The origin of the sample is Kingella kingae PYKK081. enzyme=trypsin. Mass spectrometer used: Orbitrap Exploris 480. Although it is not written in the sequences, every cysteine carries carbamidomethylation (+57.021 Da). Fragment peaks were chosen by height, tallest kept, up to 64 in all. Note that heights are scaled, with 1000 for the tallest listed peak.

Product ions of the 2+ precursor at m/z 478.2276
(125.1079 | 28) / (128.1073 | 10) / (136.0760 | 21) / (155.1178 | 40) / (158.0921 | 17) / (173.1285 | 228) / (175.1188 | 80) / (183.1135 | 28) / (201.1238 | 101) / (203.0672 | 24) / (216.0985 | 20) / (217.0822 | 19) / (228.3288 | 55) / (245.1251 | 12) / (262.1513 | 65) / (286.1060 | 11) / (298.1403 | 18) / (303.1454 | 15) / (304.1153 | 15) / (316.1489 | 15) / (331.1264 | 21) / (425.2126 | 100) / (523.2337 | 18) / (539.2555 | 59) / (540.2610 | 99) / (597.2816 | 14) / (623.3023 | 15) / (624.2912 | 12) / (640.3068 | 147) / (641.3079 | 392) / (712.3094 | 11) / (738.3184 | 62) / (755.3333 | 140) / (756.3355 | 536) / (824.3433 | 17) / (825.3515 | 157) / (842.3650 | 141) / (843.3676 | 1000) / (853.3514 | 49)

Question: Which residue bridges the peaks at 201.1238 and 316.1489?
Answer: Delta = 115.0251; match: aspartate (D) (residue mass 115.0269).

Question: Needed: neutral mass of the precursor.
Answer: It comes to 954.441 Da, via (m/z − 1.00728) × 2.

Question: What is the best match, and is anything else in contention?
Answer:
  LSDTNYSR (99%)

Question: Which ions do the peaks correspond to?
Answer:
- 136.0760: imm Y
- 158.0921: y1-NH3
- 173.1285: a2
- 175.1188: y1
- 183.1135: b2-H2O
- 201.1238: b2
- 245.1251: y2-NH3
- 262.1513: y2
- 286.1060: internal-SDT-H2O
- 298.1403: b3-H2O
- 304.1153: internal-SDT
- 316.1489: b3
- 331.1264: internal-DTN
- 425.2126: y3
- 539.2555: y4
- 640.3068: y5
- 755.3333: y6
- 842.3650: y7